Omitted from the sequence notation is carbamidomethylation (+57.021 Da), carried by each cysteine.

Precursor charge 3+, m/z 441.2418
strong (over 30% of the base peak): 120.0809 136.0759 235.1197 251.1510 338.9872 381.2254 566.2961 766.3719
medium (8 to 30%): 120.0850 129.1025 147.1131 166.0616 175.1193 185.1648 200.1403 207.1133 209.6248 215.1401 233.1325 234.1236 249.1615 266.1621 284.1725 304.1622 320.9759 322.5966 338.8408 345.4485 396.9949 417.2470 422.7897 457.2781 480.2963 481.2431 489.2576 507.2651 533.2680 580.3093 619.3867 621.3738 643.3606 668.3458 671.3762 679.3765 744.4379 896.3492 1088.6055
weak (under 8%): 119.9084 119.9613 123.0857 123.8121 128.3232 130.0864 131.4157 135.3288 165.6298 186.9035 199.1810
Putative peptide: KTNLVDAYIER 0.99
Molecular formula: C58H96N16O19; Backbone bonds with an ion: 7 of 10; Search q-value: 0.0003; Source protein: RNA helicase (PBANKA_1108300, A0A509ALN9); Location: 314-324; Protein's organism: Plasmodium berghei; Measured neutral mass: 1320.704 Da; Residues the ladder does not order: K1-L4
Fragment assignments: immonium Y 136.0759, y6 766.3719, y1 175.1193, y3 417.2470, b4 457.2781, y4 580.3093, y2 304.1622, b6 671.3762

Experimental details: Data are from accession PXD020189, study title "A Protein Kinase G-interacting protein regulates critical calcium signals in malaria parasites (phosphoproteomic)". Species of origin: Plasmodium berghei ANKA. Recorded for this sample: strain: ANKA. Digested with trypsin. MS instrument: Orbitrap Fusion Lumos.